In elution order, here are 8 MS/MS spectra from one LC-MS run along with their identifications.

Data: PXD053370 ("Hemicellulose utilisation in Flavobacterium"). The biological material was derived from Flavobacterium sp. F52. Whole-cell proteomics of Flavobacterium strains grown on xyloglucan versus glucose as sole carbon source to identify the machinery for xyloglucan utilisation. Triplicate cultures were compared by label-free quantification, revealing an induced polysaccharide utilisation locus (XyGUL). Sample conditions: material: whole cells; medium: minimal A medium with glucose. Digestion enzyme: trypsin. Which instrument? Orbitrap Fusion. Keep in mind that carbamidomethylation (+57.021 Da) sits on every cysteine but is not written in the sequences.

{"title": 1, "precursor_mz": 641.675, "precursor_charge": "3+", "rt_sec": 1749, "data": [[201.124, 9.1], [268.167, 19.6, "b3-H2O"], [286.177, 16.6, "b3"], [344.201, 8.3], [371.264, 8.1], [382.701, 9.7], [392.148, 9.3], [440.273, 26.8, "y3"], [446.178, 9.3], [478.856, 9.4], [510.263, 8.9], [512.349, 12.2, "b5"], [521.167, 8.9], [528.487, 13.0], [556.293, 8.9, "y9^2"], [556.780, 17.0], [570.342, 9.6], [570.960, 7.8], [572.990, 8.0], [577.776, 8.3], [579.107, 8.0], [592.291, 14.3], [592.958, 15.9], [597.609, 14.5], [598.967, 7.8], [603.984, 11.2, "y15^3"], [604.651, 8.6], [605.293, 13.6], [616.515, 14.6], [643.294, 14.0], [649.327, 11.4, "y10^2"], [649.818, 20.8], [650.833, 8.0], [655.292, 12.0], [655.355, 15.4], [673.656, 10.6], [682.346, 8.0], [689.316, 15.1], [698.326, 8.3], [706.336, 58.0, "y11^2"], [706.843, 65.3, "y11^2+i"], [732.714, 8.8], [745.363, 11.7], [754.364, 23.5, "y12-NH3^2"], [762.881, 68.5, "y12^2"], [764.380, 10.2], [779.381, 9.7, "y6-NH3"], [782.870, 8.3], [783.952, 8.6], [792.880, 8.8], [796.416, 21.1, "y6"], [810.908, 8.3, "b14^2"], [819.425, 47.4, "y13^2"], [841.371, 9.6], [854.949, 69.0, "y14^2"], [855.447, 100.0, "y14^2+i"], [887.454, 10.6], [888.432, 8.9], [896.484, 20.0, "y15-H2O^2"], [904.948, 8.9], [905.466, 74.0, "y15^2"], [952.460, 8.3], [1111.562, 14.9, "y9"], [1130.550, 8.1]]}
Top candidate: ITAIINWSEVNNQHKR
Probability: 99%

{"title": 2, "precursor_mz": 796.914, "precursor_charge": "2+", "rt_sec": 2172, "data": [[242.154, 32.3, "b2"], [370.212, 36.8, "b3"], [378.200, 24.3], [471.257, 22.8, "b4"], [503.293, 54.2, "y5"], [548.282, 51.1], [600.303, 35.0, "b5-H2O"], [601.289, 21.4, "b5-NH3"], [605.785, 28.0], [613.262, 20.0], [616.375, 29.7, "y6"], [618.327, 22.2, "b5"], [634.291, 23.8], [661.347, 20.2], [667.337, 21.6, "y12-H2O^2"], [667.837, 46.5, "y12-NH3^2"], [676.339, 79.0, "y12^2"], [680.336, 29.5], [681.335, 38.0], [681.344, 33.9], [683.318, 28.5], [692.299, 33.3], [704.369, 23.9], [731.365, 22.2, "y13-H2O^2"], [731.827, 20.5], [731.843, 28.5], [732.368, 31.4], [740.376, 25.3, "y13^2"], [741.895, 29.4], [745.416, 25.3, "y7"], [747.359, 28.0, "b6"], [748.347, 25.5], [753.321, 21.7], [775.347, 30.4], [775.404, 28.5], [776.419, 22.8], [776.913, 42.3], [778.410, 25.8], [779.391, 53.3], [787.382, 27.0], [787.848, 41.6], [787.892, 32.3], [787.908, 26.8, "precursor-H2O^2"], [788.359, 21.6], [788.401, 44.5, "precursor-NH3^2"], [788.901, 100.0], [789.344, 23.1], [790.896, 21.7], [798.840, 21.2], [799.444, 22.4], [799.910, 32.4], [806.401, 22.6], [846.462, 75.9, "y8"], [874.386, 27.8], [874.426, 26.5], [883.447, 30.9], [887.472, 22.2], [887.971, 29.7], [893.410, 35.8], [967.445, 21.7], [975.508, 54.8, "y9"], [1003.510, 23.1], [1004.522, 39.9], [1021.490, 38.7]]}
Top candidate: LQQTFETELGASLR
Probability: 99%

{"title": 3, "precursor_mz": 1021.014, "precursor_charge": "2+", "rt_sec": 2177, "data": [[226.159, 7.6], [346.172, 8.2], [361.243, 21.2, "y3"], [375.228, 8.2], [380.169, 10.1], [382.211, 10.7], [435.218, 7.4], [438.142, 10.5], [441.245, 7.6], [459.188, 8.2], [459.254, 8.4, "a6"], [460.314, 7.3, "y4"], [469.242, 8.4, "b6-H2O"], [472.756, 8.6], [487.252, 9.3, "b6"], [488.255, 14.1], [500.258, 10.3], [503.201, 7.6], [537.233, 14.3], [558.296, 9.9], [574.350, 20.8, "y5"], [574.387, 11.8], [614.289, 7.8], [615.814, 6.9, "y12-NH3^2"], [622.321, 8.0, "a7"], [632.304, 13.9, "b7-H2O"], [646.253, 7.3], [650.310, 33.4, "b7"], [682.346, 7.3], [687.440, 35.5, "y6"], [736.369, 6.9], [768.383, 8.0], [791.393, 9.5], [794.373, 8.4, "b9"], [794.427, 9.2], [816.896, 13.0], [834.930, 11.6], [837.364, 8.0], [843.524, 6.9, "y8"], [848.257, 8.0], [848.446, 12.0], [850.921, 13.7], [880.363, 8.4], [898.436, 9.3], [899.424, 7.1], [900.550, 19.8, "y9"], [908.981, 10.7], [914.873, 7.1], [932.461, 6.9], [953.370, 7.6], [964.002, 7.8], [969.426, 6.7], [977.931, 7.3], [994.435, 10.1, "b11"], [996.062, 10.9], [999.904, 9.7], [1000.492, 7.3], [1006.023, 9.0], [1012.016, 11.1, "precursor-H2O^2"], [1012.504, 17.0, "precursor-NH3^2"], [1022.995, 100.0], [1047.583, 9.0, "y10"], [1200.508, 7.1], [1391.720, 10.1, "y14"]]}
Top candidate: GASSALYGSEAM[Oxidation]GGVINVITK
Probability: 99%

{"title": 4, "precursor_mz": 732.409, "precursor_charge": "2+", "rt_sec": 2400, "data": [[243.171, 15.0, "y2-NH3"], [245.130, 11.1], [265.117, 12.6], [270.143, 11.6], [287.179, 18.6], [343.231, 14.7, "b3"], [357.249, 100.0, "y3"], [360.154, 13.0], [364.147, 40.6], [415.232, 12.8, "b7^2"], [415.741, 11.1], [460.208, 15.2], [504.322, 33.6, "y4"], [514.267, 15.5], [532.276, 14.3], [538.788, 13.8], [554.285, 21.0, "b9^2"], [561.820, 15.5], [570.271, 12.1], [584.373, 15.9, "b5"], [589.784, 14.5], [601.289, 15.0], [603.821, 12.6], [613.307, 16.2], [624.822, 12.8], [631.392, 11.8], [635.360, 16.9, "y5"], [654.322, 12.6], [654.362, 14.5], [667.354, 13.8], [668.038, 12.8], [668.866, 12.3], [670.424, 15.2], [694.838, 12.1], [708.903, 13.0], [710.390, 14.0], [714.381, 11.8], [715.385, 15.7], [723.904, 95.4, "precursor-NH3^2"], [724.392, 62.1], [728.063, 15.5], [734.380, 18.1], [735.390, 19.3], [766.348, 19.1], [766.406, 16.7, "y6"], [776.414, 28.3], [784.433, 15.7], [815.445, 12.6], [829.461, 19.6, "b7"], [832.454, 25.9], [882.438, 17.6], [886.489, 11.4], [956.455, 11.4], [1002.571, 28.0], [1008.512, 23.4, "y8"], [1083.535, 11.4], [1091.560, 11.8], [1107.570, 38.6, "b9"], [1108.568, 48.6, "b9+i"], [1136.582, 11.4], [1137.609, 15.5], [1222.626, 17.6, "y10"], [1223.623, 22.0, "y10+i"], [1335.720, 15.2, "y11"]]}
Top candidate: KLTLQNMMFPLK
Probability: 99%

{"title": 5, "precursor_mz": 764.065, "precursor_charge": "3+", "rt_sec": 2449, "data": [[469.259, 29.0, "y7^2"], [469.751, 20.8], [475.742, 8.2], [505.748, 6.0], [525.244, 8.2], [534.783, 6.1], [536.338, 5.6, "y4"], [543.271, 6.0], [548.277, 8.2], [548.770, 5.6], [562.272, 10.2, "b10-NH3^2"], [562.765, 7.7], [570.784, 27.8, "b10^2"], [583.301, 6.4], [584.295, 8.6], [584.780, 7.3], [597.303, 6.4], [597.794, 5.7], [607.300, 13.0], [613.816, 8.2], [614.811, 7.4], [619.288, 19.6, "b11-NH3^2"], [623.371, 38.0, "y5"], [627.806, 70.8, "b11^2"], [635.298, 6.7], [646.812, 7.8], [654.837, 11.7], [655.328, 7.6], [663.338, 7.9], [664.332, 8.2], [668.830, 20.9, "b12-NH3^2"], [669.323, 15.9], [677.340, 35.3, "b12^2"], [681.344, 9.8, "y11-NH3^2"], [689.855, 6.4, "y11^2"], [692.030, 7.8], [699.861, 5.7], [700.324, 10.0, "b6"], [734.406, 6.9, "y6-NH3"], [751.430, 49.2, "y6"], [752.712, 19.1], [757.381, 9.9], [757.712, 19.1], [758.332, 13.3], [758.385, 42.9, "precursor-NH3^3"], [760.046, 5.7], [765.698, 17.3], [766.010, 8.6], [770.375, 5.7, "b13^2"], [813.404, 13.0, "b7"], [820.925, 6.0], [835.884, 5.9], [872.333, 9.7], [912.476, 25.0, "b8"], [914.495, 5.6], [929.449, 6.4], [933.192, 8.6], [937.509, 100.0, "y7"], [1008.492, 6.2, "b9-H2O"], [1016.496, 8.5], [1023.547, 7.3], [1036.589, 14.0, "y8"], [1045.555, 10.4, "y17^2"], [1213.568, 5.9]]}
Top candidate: AEIDRDIVNNNVWQSYLLK
Probability: 99%

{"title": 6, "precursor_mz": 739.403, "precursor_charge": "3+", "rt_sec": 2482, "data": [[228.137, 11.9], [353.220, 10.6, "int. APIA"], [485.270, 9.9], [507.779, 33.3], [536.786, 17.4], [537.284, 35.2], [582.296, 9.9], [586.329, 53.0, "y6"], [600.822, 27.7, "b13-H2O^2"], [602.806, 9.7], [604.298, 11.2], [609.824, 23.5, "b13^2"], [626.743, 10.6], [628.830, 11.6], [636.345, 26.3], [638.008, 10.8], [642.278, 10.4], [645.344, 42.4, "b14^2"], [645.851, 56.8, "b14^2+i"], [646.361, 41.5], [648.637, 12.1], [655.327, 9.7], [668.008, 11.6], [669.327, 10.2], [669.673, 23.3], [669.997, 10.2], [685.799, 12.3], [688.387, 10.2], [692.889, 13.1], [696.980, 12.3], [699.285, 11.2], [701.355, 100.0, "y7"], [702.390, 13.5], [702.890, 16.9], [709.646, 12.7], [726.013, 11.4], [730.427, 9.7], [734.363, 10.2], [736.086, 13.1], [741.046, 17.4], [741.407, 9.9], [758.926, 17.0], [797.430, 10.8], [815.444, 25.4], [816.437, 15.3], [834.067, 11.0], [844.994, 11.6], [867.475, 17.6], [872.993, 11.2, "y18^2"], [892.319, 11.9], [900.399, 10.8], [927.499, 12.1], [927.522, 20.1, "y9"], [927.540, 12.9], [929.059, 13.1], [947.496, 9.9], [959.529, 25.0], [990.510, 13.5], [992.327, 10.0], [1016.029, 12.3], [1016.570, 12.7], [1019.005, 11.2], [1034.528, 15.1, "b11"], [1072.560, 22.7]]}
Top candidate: EGIATSIGHAPIAALIDPVAGSR
Probability: 90%

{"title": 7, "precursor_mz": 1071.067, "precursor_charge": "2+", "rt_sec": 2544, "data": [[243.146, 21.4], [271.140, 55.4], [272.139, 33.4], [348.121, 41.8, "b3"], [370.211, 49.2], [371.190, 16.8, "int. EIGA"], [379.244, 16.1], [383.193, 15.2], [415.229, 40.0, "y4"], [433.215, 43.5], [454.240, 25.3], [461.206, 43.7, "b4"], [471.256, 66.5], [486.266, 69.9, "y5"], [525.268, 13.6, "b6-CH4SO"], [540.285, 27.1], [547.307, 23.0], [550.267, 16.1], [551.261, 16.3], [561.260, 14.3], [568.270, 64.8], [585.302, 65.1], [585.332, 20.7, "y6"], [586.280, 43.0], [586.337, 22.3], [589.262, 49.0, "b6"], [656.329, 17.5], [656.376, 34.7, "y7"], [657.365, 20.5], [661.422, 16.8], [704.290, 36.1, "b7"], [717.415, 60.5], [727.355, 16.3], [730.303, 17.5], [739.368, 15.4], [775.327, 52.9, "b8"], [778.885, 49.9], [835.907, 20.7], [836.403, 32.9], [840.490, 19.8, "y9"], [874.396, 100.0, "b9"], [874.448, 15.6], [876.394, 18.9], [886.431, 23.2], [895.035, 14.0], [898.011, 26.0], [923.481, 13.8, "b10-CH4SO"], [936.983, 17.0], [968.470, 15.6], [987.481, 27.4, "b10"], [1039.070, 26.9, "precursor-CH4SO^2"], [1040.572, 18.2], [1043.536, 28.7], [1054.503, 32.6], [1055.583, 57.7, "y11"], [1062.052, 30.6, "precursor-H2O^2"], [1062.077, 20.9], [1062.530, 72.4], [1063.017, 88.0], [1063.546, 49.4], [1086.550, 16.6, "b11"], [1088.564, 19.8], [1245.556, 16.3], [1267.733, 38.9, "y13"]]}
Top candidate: AM[Oxidation]EIGADAVLVNTAIAVAGNPK
Probability: 99%
Probable second peptide in the scan: GNVVTNPGDLMYYGIDATIK, 2+, precursor 1071.03. Ions: 271.140: b3; 471.256: b5; 547.307: y5; 585.302: b6; 717.415: y7; 739.368: b8; 1043.536: y9

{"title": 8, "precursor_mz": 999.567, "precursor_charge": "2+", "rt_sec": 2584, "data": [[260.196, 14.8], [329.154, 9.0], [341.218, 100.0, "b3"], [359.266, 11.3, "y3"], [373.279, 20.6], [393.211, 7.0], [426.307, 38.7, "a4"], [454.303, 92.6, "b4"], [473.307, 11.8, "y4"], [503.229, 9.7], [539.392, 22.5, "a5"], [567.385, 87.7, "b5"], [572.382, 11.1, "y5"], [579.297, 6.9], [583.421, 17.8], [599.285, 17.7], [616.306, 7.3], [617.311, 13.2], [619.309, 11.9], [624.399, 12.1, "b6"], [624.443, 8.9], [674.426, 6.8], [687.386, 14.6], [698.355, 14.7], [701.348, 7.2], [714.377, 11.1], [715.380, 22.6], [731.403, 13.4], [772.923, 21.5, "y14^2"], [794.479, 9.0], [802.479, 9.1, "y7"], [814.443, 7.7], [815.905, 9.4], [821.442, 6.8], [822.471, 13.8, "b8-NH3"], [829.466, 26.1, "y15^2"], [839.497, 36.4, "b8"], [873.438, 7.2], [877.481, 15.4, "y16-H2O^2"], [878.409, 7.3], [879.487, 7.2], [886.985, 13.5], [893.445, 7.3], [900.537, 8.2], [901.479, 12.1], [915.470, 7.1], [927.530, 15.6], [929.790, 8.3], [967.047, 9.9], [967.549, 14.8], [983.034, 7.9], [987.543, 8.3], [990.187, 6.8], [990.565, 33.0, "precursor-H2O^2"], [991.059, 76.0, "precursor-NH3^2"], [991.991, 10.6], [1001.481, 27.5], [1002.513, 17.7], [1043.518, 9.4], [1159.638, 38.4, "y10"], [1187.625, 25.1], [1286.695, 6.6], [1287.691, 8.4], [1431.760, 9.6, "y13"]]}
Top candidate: LLNLIGNTPLM[Oxidation]ETVNLVK
Probability: 99%